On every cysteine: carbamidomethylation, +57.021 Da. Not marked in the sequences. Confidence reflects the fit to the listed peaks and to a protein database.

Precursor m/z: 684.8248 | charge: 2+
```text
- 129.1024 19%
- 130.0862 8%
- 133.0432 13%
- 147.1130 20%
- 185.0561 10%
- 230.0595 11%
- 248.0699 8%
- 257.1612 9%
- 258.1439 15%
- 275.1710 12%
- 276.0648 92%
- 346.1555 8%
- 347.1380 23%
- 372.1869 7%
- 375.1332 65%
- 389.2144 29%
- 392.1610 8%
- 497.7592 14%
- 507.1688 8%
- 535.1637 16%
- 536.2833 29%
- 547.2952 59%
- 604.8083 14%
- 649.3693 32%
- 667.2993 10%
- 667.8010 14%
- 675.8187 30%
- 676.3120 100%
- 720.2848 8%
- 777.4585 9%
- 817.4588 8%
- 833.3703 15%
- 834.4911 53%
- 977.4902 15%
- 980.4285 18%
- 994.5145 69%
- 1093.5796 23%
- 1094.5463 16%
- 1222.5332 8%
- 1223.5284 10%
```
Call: CDVCGKLFNQK 99%
Modifications: only the fixed ones
Formula: C57H93N17O18S2
Monoisotopic mass: 1367.6326 Da
Mass error: +1.8 ppm
Matched intensity: 93%
Bonds covered: 10 of 10
Order taken from the database: none
Explained peaks:
y1-H2O+: 129.1024
y1-NH3+: 130.0862
a1+: 133.0432
y1+: 147.1130
a2+: 248.0699
y2-H2O+: 257.1612
y2-NH3+: 258.1439
y2+: 275.1710
b2+: 276.0648
int. CGK: 346.1555
a3+: 347.1380
y3-NH3+: 372.1869
b3+: 375.1332
y3+: 389.2144
y8++: 497.7592
a4+: 507.1688
b4+: 535.1637
y4+: 536.2833
y9++: 547.2952
y10++: 604.8083
y5+: 649.3693
p-H2O++: 675.8187
p-NH3++: 676.3120
b6+: 720.2848
y6+: 777.4585
y7-NH3+: 817.4588
b7+: 833.3703
y7+: 834.4911
y8-NH3+: 977.4902
b8+: 980.4285
y8+: 994.5145
y9+: 1093.5796
b10+: 1222.5332
b10+ isotope: 1223.5284

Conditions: Conditions of this sample: run type: standard. Peptides were fragmented with HCD. These are synthetic peptides, not a digest.